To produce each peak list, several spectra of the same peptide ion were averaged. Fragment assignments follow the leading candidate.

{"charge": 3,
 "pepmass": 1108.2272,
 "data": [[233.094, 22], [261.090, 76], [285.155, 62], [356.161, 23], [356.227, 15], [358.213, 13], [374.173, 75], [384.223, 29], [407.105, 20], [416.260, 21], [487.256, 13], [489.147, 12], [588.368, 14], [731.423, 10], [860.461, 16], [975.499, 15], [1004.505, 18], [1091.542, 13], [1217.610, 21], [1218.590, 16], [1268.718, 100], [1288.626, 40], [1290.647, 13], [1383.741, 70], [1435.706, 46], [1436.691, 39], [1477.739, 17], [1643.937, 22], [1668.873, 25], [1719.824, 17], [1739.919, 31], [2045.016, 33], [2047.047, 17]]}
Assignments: 416.260 (y(4)), 731.423 (y(7)), 860.461 (y(8)), 975.499 (y(9)), 1217.610 (y(11)), 1288.626 (y(12)), 1435.706 (y(13)), 2045.016 (y(19)), 1091.542 (y(20) 2+), 1290.647 (y(24) 2+), 1436.691 (y(13) iso1)
Assignment: LNVM(carb)QNLLTAHPDVQAVFAQNDEMALGALR
Confidence in the match: strong, 90%
Lower-ranked matches: n/a
Elemental formula: C143H232N42O45S2; Share of listed intensity explained: 28%; Organism: Escherichia coli

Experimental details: The sample was sourced from Escherichia coli. Tandem mass spectra were obtained by HCD.